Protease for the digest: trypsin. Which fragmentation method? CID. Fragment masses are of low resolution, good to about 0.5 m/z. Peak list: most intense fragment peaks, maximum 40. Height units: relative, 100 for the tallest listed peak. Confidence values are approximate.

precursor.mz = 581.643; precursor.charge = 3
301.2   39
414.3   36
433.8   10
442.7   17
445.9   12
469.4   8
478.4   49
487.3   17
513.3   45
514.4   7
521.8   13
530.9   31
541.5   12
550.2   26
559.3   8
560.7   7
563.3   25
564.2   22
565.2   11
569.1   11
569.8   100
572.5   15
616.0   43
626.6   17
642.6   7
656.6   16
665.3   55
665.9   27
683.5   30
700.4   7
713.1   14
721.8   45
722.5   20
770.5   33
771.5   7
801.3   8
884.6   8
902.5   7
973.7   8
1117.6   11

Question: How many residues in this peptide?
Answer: Length: 17 residues.

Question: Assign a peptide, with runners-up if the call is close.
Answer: QLEAEETTASGIVLPGK
Reliability: 99%
Other possibilities: none

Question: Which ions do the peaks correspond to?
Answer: y3 301.2, y4 414.3, b8-H2O++ 442.7, b9-H2O++ 478.4, b9++ 487.3, y5 513.3, y5 isotope 514.4, b10-H2O++ 521.8, b10++ 530.9, b11++ 559.3, b12++ 616.0, y6 626.6, y13-H2O++ 642.6, b13++ 665.3, y7 683.5, b6 700.4, b14-H2O++ 713.1, b14++ 721.8, y8 or b15++ 770.5, b7 801.3, b8-H2O 884.6, b8 902.5, b11 1117.6